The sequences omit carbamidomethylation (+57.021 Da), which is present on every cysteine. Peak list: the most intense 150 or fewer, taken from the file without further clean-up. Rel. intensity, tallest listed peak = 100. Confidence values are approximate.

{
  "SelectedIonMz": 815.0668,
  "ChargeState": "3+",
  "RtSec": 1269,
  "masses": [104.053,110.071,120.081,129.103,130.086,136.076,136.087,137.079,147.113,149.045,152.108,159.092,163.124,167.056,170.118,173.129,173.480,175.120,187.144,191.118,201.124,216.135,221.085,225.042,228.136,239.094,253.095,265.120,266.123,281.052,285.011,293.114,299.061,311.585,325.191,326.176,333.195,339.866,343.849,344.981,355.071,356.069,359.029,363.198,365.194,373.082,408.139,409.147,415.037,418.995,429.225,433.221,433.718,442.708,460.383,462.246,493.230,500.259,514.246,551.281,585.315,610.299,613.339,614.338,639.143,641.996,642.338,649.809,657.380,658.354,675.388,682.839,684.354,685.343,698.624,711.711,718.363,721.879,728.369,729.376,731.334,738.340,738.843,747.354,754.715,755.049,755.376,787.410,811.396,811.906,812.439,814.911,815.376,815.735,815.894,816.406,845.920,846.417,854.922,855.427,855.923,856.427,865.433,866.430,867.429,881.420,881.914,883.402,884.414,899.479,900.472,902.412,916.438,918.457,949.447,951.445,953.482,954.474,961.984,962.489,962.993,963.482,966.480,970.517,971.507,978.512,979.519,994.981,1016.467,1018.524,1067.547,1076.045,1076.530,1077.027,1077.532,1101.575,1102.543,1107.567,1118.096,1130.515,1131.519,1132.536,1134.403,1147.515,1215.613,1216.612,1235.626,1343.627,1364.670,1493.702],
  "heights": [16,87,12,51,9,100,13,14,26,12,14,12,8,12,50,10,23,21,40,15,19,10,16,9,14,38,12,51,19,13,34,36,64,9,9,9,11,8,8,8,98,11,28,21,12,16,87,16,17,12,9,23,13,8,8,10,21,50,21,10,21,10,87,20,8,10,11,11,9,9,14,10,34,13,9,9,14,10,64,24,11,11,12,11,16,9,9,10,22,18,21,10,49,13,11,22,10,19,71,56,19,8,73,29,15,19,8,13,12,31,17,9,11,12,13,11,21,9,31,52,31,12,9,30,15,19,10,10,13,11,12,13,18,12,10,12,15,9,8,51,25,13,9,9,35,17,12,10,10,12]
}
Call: YEDIK[+86.0368]SKEEQELHDIHSTR (highly likely)
Mods: hydroxyisobutyrylation on K5 | Precursor error: +5.0 ppm | Intensity explained: 43% | Bonds covered: 16 of 18 | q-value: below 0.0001
Fragment ions: 175.120 y1 +R | 363.198 y3 +ST | 500.259 y4 +H | 613.339 y5 +I | 728.369 y6 +D | 865.433 y7 +H | 433.221 y7²⁺ | 978.512 y8 +L | 1107.567 y9 +E | 1235.626 y10 +Q | 1364.670 y11 +E | 682.839 y11²⁺ | 1493.702 y12 +E | 747.354 y12²⁺ | 811.396 y13²⁺ +K | 854.922 y14²⁺ +S | 961.984 y15²⁺ +K[+86.0368] | 1018.524 y16²⁺ +I | 1076.045 y17²⁺ +D | 293.114 b2 +YE | 408.139 b3 +D | 738.340 y12-H2O²⁺ | 738.843 y12-NH3²⁺ | 845.920 y14-H2O²⁺ | 846.417 y14-NH3²⁺ | 953.482 y15-NH3²⁺ | 1067.547 y17-NH3²⁺ | 265.120 a2 | 216.135 internal SK | 253.095 internal HD | 110.071 immonium H | 136.076 immonium Y | 137.079 immonium Y 13C | 266.123 a2 13C | 409.147 b3 13C | 614.338 y5 13C | 729.376 y6 13C | 855.427 y14²⁺ 13C | 855.923 y14²⁺ 13C2 | 856.427 y14²⁺ 13C3 | 866.430 y7 13C | 867.429 y7 13C2 | 962.489 y15²⁺ 13C | 962.993 y15²⁺ 13C2 | 979.519 y8 13C

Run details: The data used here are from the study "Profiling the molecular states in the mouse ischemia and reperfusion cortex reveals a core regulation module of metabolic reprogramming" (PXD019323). Material from Mus musculus was analysed. Proteins were proteolysed with trypsin. Peptides were fragmented with HCD and the spectra were recorded on Q Exactive Plus.